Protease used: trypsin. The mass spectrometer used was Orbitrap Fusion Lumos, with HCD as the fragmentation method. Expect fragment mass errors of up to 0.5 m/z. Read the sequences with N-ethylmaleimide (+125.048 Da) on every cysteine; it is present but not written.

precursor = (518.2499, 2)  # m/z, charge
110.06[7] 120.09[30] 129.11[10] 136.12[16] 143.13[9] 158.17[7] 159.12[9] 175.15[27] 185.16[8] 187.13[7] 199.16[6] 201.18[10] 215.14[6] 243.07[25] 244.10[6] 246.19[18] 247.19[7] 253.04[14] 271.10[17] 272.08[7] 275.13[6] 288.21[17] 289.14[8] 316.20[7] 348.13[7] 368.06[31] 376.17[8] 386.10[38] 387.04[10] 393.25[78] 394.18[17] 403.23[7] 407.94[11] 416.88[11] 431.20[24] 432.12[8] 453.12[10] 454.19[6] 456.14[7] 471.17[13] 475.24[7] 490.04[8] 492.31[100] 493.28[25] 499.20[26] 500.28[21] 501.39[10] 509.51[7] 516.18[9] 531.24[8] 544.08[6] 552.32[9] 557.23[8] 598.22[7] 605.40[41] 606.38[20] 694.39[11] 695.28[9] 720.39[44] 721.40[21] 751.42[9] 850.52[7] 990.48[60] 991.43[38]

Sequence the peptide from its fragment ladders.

Neutral mass 1034.485 Da (precursor m/z 518.2499, 2+).

The y-ion series, read from the C-terminus, with a start of 19.018 (water plus a proton):
y1 175.15: +156.13 = R
y2 246.19: +71.04 = A
y3 393.25: +147.06 = F
y4 492.31: +99.06 = V
y5 605.40: +113.09 = L/I
y6 720.39: +114.99 = D
From the end of the y ladder to the whole peptide (MH+): 315.10 = a gap consistent with C(+125.05) + S, or E + W

Start at 1.007 (a proton) and follow the b series from the N-terminus:
b2 316.20: +315.19 = a gap consistent with C(+125.05) + S, or E + W
b3 431.20: +115.00 = D

Result: [315.19 Da]DLVFAR, incomplete where a mass is shown. Any L could be I.

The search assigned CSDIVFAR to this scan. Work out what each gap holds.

C[Nethylmaleimide]S weighs 315.089, for the gap of 315.19.
Total: 1034.486 Da calculated, 1034.485 Da from the precursor.

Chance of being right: 99%
Marked peaks: 120.09 = immonium F | 158.17 = y1-NH3 | 175.15 = y1 | 201.18 = a1 | 246.19 = y2 | 288.21 = a2 | 316.20 = b2 | 376.17 = y3-NH3 | 393.25 = y3 | 394.18 = y3 13C | 403.23 = a3 | 431.20 = b3 | 432.12 = b3 13C | 475.24 = y4-NH3 | 492.31 = y4 | 493.28 = y4 13C | 509.51 = p-H2O^2 | 605.40 = y5 | 606.38 = y5 13C | 720.39 = y6 | 721.40 = y6 13C